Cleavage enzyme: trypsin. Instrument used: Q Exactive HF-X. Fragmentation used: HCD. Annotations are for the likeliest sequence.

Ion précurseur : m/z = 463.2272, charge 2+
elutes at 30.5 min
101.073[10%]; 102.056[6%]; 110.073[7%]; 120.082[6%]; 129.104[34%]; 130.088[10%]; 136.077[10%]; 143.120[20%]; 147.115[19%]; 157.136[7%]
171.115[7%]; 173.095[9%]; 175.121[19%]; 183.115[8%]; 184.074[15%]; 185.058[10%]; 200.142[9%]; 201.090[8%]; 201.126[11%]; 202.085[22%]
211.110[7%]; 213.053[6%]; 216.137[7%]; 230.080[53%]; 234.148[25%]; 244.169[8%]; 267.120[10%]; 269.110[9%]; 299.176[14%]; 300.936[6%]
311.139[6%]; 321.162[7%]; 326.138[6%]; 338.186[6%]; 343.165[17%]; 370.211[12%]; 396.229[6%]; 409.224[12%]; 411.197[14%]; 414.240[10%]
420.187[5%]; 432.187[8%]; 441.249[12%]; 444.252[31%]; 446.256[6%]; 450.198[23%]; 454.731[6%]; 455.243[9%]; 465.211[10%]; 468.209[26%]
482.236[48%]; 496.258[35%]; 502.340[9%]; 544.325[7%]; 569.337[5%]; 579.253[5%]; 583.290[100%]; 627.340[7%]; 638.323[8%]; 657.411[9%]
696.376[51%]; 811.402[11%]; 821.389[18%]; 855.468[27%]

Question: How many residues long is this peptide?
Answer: Residue count: 8.

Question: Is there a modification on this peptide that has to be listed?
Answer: None to report.

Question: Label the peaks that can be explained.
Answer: y1 175.121, y2 338.186, y3 409.224, y4 496.258, y5 583.290, y6 696.376, y7 811.402, b2 230.080, b3 343.165, y2-NH3 321.162, b2-NH3 213.053, b3-NH3 326.138, a2 202.085, imm. Y 136.077

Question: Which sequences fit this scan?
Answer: NDLSSAYR (prob. 0.99)